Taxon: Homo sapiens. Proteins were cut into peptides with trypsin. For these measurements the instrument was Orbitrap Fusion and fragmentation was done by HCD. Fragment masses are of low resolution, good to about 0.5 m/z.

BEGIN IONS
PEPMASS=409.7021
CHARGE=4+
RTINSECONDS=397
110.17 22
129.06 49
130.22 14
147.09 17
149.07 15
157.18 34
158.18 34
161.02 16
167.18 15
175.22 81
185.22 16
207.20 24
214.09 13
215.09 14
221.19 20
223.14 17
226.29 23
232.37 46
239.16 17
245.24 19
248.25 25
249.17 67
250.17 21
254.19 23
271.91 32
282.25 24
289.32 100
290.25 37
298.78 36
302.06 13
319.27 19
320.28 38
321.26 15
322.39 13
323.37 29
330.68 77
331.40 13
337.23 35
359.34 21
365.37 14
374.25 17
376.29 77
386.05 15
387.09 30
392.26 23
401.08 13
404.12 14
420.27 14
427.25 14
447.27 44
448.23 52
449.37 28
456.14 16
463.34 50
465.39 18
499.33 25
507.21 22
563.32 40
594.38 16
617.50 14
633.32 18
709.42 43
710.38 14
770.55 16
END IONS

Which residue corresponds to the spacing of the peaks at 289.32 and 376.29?
A difference of 86.97 is observed; it matches serine (S), residue mass 87.03.

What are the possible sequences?
QHAQPPKPSSDSSGGR
Certainty: very high
Alternative assignments: n/a

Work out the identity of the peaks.
175.22 -> y1; 289.32 -> y3; 376.29 -> y4; 463.34 -> y5; 337.23 -> b3; 465.39 -> b4; 157.18 -> y1-H2O; 248.25 -> b2-H2O; 249.17 -> b2-NH3; 319.27 -> b3-H2O; 320.28 -> b3-NH3; 447.27 -> b4-H2O; 232.37 -> y2 or y5++; 110.17 -> immonium H

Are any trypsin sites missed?
No site was missed.

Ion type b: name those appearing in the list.
b3 and b4.

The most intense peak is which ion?
The signal at m/z 289.32 is annotated y3: the last 3 residues (GGR), charge 1+.

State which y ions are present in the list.
y1, y3, y4 and y5.